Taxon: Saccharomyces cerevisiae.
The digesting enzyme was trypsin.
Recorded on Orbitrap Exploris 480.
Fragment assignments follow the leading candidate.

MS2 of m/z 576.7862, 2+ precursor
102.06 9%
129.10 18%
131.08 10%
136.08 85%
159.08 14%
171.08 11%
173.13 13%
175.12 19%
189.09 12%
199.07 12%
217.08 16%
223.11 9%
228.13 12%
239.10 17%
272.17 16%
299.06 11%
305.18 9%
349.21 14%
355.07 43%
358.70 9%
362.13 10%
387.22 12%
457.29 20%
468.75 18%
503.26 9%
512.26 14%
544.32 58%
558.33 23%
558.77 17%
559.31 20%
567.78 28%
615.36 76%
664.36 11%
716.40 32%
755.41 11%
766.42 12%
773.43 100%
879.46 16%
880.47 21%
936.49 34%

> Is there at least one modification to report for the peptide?
The answer is no.

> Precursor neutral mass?
1151.558 Da = 2 × (m/z − 1.00728).

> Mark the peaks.
y1 +R = 175.12, y2 +P = 272.17, y4 +GK = 457.29, y5 +S = 544.32, y6 +A = 615.36, y7 +T = 716.40, y7²⁺ = 358.70, y8 +G = 773.43, y8²⁺ = 387.22, y9 +Y = 936.49, y9²⁺ = 468.75, y10²⁺ +S = 512.26, b2 +ES = 217.08, y8-H2O = 755.41, y10-H2O²⁺ = 503.26, b2-H2O = 199.07, b3-H2O = 362.13, a1 = 102.06, a2 = 189.09, p-H2O²⁺ = 567.78, internal-GT-CO = 131.08, internal-GT = 159.08, Imm-Y = 136.08

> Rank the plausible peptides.
ESYGTASGKPR - very high

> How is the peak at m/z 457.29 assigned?
m/z 457.29 represents y4, namely the last 4 residues (GKPR), charge 1+.

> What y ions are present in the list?
y1, y2, y4, y5, y6, y7, y8, y9 and y10.

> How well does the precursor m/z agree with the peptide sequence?
The calculated m/z comes out at 576.7858, for an error of +0.6 ppm.